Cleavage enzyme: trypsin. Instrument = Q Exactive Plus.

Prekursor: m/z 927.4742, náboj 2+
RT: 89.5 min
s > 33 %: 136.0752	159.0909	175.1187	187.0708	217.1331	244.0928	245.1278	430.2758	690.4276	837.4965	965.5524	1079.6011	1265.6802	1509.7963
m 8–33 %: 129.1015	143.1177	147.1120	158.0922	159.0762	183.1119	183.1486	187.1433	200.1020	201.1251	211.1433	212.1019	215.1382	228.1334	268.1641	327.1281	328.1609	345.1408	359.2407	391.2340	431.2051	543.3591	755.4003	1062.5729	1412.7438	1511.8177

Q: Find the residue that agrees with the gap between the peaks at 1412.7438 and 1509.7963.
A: With a residue mass of 97.0528, proline (P) matches the gap of 97.0525.

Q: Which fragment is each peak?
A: y1 at 175.1187, y3 at 359.2407, y4 at 430.2758, y5 at 543.3591, y6 at 690.4276, y7 at 837.4965, y8 at 965.5524, y9 at 1079.6011, y10 at 1265.6802, y11 at 1412.7438, y12 at 1509.7963, y12++ at 755.4003, b2 at 187.0708, b3 at 244.0928, b4 at 345.1408, y1-NH3 at 158.0922, y9-NH3 at 1062.5729, b4-H2O at 327.1281, a2 at 159.0762, int PF-CO at 217.1331, int PF at 245.1278, int PFW at 431.2051, imm. W at 159.0909

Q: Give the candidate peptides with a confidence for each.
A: ADGTPFWNQFFIAALR
Reliability: 0.99